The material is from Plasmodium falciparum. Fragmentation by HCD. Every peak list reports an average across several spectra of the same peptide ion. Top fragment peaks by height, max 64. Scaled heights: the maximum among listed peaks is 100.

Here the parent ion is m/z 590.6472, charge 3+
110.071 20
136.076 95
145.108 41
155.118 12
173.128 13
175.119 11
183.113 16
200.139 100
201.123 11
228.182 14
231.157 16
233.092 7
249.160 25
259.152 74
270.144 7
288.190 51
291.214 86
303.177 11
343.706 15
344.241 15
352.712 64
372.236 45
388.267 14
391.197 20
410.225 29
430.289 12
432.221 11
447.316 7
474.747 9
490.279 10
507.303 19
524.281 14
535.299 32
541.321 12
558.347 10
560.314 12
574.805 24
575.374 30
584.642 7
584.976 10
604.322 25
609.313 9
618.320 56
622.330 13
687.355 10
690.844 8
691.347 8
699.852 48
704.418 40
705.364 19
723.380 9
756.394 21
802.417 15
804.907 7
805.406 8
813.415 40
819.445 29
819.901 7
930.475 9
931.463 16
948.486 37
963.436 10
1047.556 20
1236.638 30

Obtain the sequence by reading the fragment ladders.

For precursor m/z 590.6472 and charge 3+: neutral mass 1768.920 Da.

y ladder, read from the C-terminal end, beginning with water plus a proton (19.018):
y1 291.214: +272.196 = K(+144.10)
y2 447.316: +156.102 = R
y3 575.374: +128.058 = Q
y4 704.418: +129.044 = E
y5 819.445: +115.027 = D
y6 948.486: +129.041 = E
y7 1047.556: +99.070 = V
From the end of the y ladder to the whole peptide (MH+): 722.37 = residues not identified by this step

b ladder, read from the N-terminal end, beginning with a proton (1.007):
b1 259.152: +258.145 = N with the terminal +144.10
b2 372.236: +113.084 = L/I
b3 535.299: +163.063 = Y
b4 622.330: +87.031 = S
b5 723.380: +101.050 = T

The peptide that matches is [+144.1021]-NLYSTVEDEQRK[+144.1021], with a calculated mass of 1768.920 Da. The mass differences alone cannot distinguish L from I.

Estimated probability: 99%
Peak assignments:
- 136.076: immonium Y
- 145.108: cleaved tag
- 173.128: internal TV-CO
- 183.113: internal TV-H2O
- 201.123: internal TV
- 231.157: a1
- 259.152: b1
- 288.190: y3^2
- 291.214: y1
- 343.706: y4-H2O^2
- 344.241: a2
- 352.712: y4^2
- 372.236: b2
- 410.225: y5^2
- 430.289: y2-NH3
- 447.316: y2
- 474.747: y6^2
- 507.303: a3
- 524.281: y7^2
- 535.299: b3
- 558.347: y3-NH3
- 574.805: y8^2
- 575.374: y3
- 584.642: precursor-H2O^3
- 584.976: precursor-NH3^3
- 604.322: b4-H2O
- 609.313: y9-H2O^2
- 618.320: y9^2
- 622.330: b4
- 690.844: y10-H2O^2
- 691.347: y10-H2O^2+i
- 699.852: y10^2
- 704.418: y4
- 705.364: b5-H2O
- 723.380: b5
- 756.394: y11^2
- 802.417: y5-NH3
- 819.445: y5
- 930.475: y6-H2O
- 931.463: y6-NH3
- 948.486: y6
- 1047.556: y7